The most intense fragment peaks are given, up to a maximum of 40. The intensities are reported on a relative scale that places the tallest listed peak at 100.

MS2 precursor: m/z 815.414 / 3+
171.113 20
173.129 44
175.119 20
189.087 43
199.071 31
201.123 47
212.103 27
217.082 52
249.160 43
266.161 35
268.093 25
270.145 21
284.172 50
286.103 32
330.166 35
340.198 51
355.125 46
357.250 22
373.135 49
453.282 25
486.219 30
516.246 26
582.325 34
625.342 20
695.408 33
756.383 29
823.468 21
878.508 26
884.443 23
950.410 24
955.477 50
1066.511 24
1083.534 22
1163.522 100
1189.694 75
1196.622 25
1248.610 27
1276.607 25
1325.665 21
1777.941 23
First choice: DTSSLYPNKLEIQAQMNNIHK (prob. 99%)
Mods: none
Bond coverage: 10 of 20
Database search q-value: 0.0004
Protein match: Uncharacterized protein (PF3D7_0611800, C6KSW2)
Residues: 2501-2521
Fragment matches:
284.172  y2
625.342  y5
756.383  y6
884.443  y7
955.477  y8
1083.534  y9
1196.622  y10
1325.665  y11
1777.941  y15
217.082  b2
1248.610  b11
266.161  y2-H2O
1066.511  y9-NH3
199.071  b2-H2O
286.103  b3-H2O
373.135  b4-H2O
486.219  b5-H2O
189.087  a2
173.129  internal SL-CO
201.123  internal SL
212.103  internal PN
340.198  internal PNK
453.282  internal PNKL
582.325  internal PNKLE
695.408  internal PNKLEI

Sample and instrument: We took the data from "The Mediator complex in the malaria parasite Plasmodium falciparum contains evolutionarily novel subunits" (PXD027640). The sample was taken from Plasmodium falciparum 3D7. Protease used: trypsin. Acquisition was done on Q Exactive.